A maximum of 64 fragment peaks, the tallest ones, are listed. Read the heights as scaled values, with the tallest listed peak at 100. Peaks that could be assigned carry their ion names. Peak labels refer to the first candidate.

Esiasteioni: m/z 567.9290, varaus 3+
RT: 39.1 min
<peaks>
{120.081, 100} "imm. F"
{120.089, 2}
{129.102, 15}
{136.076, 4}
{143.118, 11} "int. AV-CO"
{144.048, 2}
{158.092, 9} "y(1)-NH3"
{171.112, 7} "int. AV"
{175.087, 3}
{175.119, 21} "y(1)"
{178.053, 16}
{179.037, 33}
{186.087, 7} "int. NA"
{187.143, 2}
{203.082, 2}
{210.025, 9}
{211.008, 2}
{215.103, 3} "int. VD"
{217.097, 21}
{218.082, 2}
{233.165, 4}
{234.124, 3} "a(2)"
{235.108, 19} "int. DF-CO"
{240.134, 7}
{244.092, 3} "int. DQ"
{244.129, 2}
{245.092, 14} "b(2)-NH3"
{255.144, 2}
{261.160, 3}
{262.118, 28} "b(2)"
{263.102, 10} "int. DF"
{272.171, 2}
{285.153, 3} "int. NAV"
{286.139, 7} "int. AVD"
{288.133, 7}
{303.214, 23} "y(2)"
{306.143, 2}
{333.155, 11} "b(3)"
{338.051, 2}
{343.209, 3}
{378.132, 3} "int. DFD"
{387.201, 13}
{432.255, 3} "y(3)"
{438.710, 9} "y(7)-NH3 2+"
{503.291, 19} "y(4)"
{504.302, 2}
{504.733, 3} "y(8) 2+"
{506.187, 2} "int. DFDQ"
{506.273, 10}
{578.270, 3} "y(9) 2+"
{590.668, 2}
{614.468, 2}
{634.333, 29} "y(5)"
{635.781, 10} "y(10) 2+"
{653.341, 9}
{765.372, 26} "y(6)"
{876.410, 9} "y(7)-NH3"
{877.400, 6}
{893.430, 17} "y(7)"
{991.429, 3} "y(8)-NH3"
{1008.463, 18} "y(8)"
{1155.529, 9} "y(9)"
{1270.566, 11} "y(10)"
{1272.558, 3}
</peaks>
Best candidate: FNAVDFDQMMAEKR
Probability correct: 0.99
Modifications: none; Chemical formula: C73H112N20O23S2; Precursor error: +0.1 ppm; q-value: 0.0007; From protein: 60S ribosomal protein L10 (RL10, C0H7L1); Protein's organism: Salmo salar

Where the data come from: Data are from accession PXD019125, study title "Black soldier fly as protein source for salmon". The origin of the sample is Salmo salar. The study tested how diets with graded levels of black soldier fly larvae meal or paste, replacing part of the protein of a fishmeal and plant protein control diet, affect gut health, immune response and the skin mucus proteome of pre-smolt Atlantic salmon. Seven diets (two controls, three larvae meal levels, two larvae paste levels) were fed to triplicate tanks for seven weeks, and skin mucus from three fish per diet was analysed by label-free proteomics. Peptides were produced with trypsin as the protease. Acquisition: HCD on Q Exactive.